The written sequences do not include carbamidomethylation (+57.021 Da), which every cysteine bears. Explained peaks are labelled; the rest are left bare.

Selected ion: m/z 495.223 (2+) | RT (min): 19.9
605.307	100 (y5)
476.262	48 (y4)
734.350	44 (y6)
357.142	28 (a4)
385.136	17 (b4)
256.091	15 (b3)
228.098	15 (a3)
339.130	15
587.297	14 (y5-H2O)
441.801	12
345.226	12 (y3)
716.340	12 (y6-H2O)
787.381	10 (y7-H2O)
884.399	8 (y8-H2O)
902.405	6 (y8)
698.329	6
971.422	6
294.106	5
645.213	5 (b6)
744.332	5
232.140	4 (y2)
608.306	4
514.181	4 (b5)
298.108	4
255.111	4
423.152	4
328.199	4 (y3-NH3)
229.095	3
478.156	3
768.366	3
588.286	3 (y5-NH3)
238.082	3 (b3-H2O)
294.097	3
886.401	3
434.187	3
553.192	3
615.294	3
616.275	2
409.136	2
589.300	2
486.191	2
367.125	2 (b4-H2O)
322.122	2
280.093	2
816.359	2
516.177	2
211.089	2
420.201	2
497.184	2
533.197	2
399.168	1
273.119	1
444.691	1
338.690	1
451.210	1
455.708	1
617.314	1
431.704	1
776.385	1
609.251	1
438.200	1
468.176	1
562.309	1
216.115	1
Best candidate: SN(-17.03)AEEMLGR
Posterior probability: 0.75
Observed mass: 988.431 Da

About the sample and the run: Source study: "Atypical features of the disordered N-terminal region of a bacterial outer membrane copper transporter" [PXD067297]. The analysed material came from Caulobacter vibrioides NA1000. Conditions of this sample: strain: NA1000; medium: PYE. Enzyme: trypsin. These spectra were measured on timsTOF Pro.